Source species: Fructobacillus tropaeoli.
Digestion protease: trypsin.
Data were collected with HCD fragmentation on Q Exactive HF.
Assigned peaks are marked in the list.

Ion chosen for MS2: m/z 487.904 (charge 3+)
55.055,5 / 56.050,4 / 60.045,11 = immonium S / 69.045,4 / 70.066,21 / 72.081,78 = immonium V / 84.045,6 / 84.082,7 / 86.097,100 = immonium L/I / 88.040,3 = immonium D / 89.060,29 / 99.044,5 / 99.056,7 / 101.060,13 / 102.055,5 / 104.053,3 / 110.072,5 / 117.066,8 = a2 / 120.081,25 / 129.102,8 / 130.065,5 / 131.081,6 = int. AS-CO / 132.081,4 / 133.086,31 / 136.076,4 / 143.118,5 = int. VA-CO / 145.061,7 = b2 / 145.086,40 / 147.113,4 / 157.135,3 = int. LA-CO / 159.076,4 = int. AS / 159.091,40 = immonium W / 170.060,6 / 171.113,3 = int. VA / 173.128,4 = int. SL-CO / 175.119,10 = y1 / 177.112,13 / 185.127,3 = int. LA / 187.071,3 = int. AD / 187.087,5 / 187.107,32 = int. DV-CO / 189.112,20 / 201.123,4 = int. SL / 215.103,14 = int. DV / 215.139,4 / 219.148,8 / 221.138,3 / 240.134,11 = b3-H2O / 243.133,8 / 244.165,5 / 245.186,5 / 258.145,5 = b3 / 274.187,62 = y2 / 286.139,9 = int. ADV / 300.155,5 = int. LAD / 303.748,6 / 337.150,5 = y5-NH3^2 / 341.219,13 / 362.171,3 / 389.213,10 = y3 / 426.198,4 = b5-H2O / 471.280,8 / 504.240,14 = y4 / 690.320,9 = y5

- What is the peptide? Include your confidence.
  1. GSLADVASAWDDVR, very strong, 99%

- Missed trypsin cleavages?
  The peptide contains none.

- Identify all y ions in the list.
  y1, y2, y3, y4 and y5.

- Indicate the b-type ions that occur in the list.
  b2 and b3.